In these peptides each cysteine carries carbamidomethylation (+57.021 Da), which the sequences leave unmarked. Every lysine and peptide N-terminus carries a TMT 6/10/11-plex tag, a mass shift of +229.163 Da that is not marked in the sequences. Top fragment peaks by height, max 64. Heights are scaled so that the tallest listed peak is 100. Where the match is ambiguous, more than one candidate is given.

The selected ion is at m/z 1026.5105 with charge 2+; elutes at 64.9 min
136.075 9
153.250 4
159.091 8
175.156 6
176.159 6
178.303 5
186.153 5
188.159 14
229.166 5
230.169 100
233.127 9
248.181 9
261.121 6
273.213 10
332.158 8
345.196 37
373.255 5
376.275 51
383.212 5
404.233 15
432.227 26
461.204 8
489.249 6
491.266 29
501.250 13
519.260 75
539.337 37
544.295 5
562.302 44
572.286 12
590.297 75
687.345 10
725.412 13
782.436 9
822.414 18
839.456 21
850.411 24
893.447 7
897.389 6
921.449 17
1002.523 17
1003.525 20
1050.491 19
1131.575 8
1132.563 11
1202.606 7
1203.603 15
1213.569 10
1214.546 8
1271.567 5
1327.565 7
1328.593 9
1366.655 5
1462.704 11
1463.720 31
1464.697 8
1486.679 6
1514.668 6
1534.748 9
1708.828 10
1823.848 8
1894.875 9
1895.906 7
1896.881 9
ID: DSSAPYAEYGGWYK [0.99]
Modified residues: only the fixed ones
Elemental formula: C90[13C]8H136N18[15N]2O28
Error: +1.1 ppm
Bond coverage: 13 of 13
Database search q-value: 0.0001
Taxon: Mus musculus
Ions assigned:
136.075 9 imm Y
153.250 4 ?
159.091 8 imm W
175.156 6 ?
176.159 6 ?
178.303 5 ?
186.153 5 ?
188.159 14 ?
229.166 5 ?
230.169 100 intact tag
233.127 9 int. PY-CO
248.181 9 ?
261.121 6 int. PY
273.213 10 ?
332.158 8 int. APY
345.196 37 b1
373.255 5 ?
376.275 51 y1
383.212 5 ?
404.233 15 a2
432.227 26 b2
461.204 8 int. PYAE
489.249 6 ?
491.266 29 a3
501.250 13 b3-H2O
519.260 75 b3
539.337 37 y2
544.295 5 ?
562.302 44 a4
572.286 12 b4-H2O
590.297 75 b4
687.345 10 b5
725.412 13 y3
782.436 9 y4
822.414 18 a6
839.456 21 y5
850.411 24 b6
893.447 7 ?
897.389 6 ?
921.449 17 b7
1002.523 17 y6
1003.525 20 y6 13C
1050.491 19 b8
1131.575 8 y7
1132.563 11 ?
1202.606 7 y8
1203.603 15 ?
1213.569 10 ?
1214.546 8 ?
1271.567 5 ?
1327.565 7 ?
1328.593 9 ?
1366.655 5 ?
1462.704 11 y10
1463.720 31 ?
1464.697 8 ?
1486.679 6 ?
1514.668 6 ?
1534.748 9 ?
1708.828 10 ?
1823.848 8 ?
1894.875 9 ?
1895.906 7 ?
1896.881 9 ?

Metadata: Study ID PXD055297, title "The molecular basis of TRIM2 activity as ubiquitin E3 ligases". Species in the dataset: Homo sapiens and Mus musculus. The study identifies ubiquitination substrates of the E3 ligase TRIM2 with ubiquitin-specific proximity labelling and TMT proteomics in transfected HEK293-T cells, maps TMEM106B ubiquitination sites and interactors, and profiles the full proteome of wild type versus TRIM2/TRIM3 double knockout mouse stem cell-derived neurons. Experimental condition: method: TMT isobaric labelling, high pH reversed-phase fractionation, nanoLC-MS/MS DDA; fraction: fraction 11. Digest: trypsin. Frag. method: HCD.